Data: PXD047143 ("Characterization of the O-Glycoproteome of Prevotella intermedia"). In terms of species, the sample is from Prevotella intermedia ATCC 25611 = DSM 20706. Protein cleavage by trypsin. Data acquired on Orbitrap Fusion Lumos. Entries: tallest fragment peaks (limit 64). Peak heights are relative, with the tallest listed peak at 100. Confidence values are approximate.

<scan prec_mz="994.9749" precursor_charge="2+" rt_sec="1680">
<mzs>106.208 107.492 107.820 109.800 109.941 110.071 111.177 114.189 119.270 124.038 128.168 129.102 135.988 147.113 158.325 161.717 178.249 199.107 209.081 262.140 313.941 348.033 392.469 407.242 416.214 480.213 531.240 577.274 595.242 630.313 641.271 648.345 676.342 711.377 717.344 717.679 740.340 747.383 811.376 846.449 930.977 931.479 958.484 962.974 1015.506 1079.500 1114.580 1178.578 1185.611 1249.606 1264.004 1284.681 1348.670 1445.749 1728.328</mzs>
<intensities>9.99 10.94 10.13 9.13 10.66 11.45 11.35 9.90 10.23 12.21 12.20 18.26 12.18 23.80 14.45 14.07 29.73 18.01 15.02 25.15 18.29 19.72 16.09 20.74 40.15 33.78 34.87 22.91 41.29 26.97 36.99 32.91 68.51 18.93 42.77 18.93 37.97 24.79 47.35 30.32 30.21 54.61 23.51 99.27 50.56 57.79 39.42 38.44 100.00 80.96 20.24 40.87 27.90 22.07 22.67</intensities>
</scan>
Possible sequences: {"ASM(ox)PTHVAVGGALSVDM(ox)ADK": 0.90}
Modified residues: oxidation on M3 and oxidation on M17
Explained intensity: 72%
Bond coverage: 8 of 19
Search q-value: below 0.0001
Measured neutral mass: 1987.935 Da
Order not shown by the fragments: A1-H6, G10-V15, M17-A18
Identified fragments:
- 110.071: imm(H)
- 129.102: y1-H2O
- 147.113: y1
- 262.140: y2
- 407.242: internal HVAV
- 416.214: y4-CH4SO
- 480.213: y4
- 531.240: y5-CH4SO
- 577.274: b6-CH4SO
- 595.242: y5
- 630.313: y6-CH4SO
- 641.271: b6
- 676.342: b7-CH4SO
- 717.344: y7-CH4SO
- 740.340: b7
- 747.383: b8-CH4SO
- 811.376: b8
- 846.449: b9-CH4SO
- 958.484: y10-CH4SO
- 962.974: parent-CH4SO++
- 1015.506: y11-CH4SO
- 1079.500: y11
- 1114.580: y12-CH4SO
- 1178.578: y12
- 1185.611: y13-CH4SO
- 1249.606: y13
- 1284.681: y14-CH4SO
- 1348.670: y14
- 1445.749: b16-CH4SO